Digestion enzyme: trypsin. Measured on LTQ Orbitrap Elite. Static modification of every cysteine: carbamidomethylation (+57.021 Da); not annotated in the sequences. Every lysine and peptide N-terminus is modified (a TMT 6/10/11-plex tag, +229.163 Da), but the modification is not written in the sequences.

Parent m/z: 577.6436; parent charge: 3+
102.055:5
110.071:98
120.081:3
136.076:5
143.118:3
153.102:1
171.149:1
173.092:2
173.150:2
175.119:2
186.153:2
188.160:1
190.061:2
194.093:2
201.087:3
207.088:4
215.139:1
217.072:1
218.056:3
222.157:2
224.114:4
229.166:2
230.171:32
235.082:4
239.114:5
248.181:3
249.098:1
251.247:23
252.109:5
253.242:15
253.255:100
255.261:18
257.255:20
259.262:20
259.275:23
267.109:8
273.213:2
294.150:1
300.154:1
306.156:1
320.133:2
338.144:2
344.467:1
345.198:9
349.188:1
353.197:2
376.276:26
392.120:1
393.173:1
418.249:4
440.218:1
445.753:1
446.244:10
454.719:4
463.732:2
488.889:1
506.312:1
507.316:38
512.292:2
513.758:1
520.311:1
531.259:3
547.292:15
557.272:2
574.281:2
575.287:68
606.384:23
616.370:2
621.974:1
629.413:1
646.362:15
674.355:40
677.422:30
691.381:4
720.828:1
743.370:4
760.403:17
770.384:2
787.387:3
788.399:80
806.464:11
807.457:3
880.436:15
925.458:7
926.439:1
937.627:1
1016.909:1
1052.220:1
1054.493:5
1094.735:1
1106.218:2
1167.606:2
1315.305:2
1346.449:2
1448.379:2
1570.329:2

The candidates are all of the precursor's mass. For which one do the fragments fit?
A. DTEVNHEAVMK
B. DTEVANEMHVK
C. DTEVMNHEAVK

A; DTEVNHEAVMK. For the b and y ions, the match counts are 12 for A, 5 for B and 5 for C.

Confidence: confident, 99%
Fragment assignments: 102.055 = E immonium | 110.071 = H immonium | 173.092 = int. EA-CO | 201.087 = int. EA | 224.114 = int. NH-CO | 230.171 = whole tag | 239.114 = int. HE-CO | 249.098 = int. HE-H2O | 252.109 = int. NH | 267.109 = int. HE | 300.154 = int. EAV | 320.133 = int. HEA-H2O | 338.144 = int. HEA | 345.198 = b1 | 376.276 = y1 | 418.249 = a2 | 446.244 = b2 | 454.719 = b6-NH3^2 | 507.316 = y2 | 547.292 = a3 | 557.272 = b3-H2O | 575.287 = b3 | 606.384 = y3 | 646.362 = a4 | 674.355 = b4 | 677.422 = y4 | 760.403 = a5 | 770.384 = b5-H2O | 788.399 = b5 | 806.464 = y5 | 925.458 = b6 | 1054.493 = b7